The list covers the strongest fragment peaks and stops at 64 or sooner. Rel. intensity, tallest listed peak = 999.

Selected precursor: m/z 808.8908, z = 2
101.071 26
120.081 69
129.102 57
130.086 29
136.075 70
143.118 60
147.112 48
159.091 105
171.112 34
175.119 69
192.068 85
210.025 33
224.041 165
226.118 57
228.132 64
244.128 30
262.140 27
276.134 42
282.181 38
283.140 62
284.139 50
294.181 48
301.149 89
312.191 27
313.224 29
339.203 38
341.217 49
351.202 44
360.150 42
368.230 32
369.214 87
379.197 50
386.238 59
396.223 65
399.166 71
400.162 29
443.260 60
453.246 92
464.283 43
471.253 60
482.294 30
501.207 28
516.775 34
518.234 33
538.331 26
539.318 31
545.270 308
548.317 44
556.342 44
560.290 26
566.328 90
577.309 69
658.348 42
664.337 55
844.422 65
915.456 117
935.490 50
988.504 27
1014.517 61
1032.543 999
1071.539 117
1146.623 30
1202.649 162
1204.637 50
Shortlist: {"TSNGWGVAGELPWDK": "secure"}
Elemental formula: C73H105N19O23 | Calculated monoisotopic mass: 1615.7631 Da | Precursor error: +2.5 ppm | Bond coverage: 9 of 14 | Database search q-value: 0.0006 | Neutral mass: 1615.767 Da | Order not fixed by the main ion series: T1-G4, G9-E10, P12-W13
Peak annotations:
101.071 26 ?
120.081 69 ?
129.102 57 y1-18
130.086 29 y1-17
136.075 70 ?
143.118 60 ?
147.112 48 y1
159.091 105 W immonium
171.112 34 ?
175.119 69 ?
192.068 85 ?
210.025 33 ?
224.041 165 ?
226.118 57 ?
228.132 64 internal GVA
244.128 30 y2-18
262.140 27 y2
276.134 42 ?
282.181 38 ?
283.140 62 ?
284.139 50 ?
294.181 48 ?
301.149 89 ?
312.191 27 ?
313.224 29 ?
339.203 38 ?
341.217 49 ?
351.202 44 ?
360.150 42 b4
368.230 32 ?
369.214 87 ?
379.197 50 ?
386.238 59 ?
396.223 65 ?
399.166 71 internal PWD
400.162 29 ?
443.260 60 ?
453.246 92 ?
464.283 43 ?
471.253 60 ?
482.294 30 ?
501.207 28 ?
516.775 34 ?
518.234 33 ?
538.331 26 ?
539.318 31 ?
545.270 308 y4
548.317 44 ?
556.342 44 ?
560.290 26 ?
566.328 90 ?
577.309 69 ?
658.348 42 y5
664.337 55 ?
844.422 65 y7
915.456 117 y8
935.490 50 ?
988.504 27 ?
1014.517 61 y9
1032.543 999 ?
1071.539 117 y10
1146.623 30 ?
1202.649 162 ?
1204.637 50 ?
Likely also present: GSVGIGIPGTLSPFTGR, charge 2, m/z 808.44; its peaks: y1 175.119, b4 301.149, b6 471.253, y5 577.309, y6 664.337, y9 935.490, y10 1032.543, y12 1202.649

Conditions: Peptides were produced with trypsin as the protease. Measured on Q Exactive HF.